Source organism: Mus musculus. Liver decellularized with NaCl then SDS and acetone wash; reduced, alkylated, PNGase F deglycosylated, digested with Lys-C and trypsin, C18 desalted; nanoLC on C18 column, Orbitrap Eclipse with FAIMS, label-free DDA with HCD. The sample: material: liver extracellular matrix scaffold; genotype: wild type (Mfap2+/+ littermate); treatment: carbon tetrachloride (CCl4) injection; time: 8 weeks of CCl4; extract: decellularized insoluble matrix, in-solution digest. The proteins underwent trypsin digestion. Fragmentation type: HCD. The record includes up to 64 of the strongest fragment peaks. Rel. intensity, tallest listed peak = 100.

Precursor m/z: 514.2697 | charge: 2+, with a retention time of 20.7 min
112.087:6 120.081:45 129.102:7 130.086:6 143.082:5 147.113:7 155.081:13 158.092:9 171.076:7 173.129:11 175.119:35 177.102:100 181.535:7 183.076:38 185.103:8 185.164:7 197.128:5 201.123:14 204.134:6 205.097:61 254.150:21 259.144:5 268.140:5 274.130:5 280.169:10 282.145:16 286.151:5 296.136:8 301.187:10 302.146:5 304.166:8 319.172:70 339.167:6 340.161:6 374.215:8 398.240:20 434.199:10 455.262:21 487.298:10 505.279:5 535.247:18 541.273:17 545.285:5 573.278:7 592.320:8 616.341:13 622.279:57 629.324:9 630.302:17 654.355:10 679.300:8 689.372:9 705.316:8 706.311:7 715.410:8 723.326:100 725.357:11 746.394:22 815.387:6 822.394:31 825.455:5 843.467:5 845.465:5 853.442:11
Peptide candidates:
#1 [Formyl]-GPVGPHGPPGK (60%)
Neutral mass: 1026.525 Da
Fragment matches: y1-H2O+ = 129.102, y1-NH3+ = 130.086, y1+ = 147.113, a2+ = 155.081, b2+ = 183.076, y2+ = 204.134, a3+ = 254.150, b3+ = 282.145, y3+ = 301.187, b4+ = 339.167, y4+ = 398.240, y5+ = 455.262, a6+ = 545.285, b6+ = 573.278, y6+ = 592.320, b7+ = 630.302, y7+ = 689.372, y8+ = 746.394, y9+ = 845.465